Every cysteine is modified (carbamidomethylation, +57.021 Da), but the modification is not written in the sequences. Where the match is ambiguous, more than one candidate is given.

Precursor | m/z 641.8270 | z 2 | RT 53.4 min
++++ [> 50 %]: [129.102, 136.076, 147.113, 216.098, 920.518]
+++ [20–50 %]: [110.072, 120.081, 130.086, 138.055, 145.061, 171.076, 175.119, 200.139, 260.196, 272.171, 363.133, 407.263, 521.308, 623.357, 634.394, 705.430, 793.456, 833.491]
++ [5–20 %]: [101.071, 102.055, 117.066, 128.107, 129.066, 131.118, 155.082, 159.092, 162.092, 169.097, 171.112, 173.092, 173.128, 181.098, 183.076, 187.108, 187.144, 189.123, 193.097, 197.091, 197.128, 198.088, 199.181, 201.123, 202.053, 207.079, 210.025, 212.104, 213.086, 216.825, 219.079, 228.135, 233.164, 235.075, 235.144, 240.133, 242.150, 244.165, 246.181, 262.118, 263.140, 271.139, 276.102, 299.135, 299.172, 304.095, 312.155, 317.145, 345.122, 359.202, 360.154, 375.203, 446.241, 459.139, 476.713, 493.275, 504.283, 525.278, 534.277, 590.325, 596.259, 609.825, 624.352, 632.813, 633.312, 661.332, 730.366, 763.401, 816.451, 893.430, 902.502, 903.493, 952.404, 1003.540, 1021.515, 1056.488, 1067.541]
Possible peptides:
* SGAM(ox)SQALNFIK: 0.99
Modifications: oxidation on M4
Theoretical neutral mass: 1281.6387 Da
Precursor error: +0.6 ppm
Intensity explained: 54%
Bonds covered: 10 of 11
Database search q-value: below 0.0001
Protein match: Villin-1 (Vil1, Q62468)
Position in protein: 309-320
Species: Mus musculus
Precursor neutral mass: 1281.639 Da
Fragment annotation:
101.071	immonium Q
117.066	a2
120.081	immonium F
129.066	int GA
129.102	y1-H2O
130.086	y1-NH3
145.061	b2
147.113	y1
198.088	b3-H2O
200.139	int LN-CO
207.079	int M(ox)S-CO
216.098	b3
219.079	int AM(ox)
228.135	int LN
235.075	int M(ox)S
260.196	y2
262.118	int NF
276.102	int GAM(ox)
299.135	b4-CH4SO
299.172	int ALN
345.122	b4-H2O
363.133	b4
375.203	int LNF
407.263	y3
446.241	int ALNF
504.283	y4-NH3
521.308	y4
525.278	y9-H2O++
534.277	y9++
609.825	precursor-CH4SO++
633.312	precursor-NH3++
634.394	y5
705.430	y6
833.491	y7
902.502	y8-H2O
903.493	y8-NH3
920.518	y8

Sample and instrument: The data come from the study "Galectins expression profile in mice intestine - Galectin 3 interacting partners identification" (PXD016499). Source species: Mus musculus. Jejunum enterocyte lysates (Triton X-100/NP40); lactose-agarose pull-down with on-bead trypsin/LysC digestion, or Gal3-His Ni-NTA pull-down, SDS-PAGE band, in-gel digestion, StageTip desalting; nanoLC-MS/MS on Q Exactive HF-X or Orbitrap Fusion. Sample conditions: strain: C57BL/6; material: jejunum enterocytes. Protein digestion was performed with trypsin. Ions fragmented via HCD.